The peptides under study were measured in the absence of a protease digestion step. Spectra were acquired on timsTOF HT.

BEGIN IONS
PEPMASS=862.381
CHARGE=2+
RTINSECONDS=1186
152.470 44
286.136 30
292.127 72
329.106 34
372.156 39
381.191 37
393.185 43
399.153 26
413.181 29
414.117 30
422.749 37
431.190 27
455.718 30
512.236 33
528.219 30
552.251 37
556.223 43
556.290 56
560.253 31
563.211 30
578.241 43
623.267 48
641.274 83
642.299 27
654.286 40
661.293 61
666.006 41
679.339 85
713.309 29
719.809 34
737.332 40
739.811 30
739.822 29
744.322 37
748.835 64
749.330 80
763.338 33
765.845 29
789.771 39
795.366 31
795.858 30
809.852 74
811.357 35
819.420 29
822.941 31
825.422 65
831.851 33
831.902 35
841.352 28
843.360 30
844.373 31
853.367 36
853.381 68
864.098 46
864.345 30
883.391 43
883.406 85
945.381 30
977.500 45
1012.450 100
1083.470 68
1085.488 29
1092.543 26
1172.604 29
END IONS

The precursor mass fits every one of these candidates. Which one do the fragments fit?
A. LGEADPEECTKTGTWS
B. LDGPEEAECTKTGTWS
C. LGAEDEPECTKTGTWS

B
b and y ions that find a matching peak: 6 for A, 10 for B and 6 for C.

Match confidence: confident
Peaks accounted for: 286.136 is b3+, 292.127 is y2+, 512.236 is b5+, 556.223 is internal PEEAE, 623.267 is b6-H2O+, 641.274 is b6+, 679.339 is y6+, 719.809 is y13++, 739.811 is y14-NH3++, 809.852 is b15++, 841.352 is b8+, 853.367 is precursor-H2O++, 883.391 is y8+, 1083.470 is y10+